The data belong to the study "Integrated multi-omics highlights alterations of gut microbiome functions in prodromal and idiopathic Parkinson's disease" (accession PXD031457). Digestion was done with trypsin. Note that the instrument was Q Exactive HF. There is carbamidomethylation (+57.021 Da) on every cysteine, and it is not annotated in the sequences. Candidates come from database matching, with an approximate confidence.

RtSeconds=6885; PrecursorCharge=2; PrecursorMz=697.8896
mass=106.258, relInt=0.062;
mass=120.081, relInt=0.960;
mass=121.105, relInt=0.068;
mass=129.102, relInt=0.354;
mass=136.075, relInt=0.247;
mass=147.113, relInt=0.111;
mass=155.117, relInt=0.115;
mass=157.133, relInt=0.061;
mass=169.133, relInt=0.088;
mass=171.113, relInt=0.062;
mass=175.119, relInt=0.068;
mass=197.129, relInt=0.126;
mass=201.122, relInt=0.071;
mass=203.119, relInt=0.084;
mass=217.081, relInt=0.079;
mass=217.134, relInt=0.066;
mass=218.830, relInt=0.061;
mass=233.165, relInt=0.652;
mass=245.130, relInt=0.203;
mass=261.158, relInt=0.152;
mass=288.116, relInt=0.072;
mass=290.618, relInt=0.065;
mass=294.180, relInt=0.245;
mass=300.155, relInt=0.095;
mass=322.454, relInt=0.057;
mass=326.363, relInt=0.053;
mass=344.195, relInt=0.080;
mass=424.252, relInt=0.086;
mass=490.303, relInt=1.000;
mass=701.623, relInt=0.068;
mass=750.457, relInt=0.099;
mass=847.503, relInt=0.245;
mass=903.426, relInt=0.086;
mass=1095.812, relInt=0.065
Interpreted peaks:
imm(F)	120.081
y(1)-H2O	129.102
y(1)	147.113
int PV-CO	169.133
int PV	197.129
int TD	217.081
int PF-CO	217.134
a(2)	233.165
int PF	245.130
b(2)	261.158
int TDA	288.116
y(2)	294.180
b(3)-H2O	344.195
y(7)++	424.252
y(4)	490.303
y(6)	750.457
y(7)	847.503
Top hit: LFTDAPFIPVFK
Match confidence: 0.99
Modifications: none
Elemental formula: C71H103N13O16
Mass error: +0.1 ppm
Explained intensity: 77%
Order not fixed by the main ion series: L1-F2, T3-A5, F7-I8, P9-V10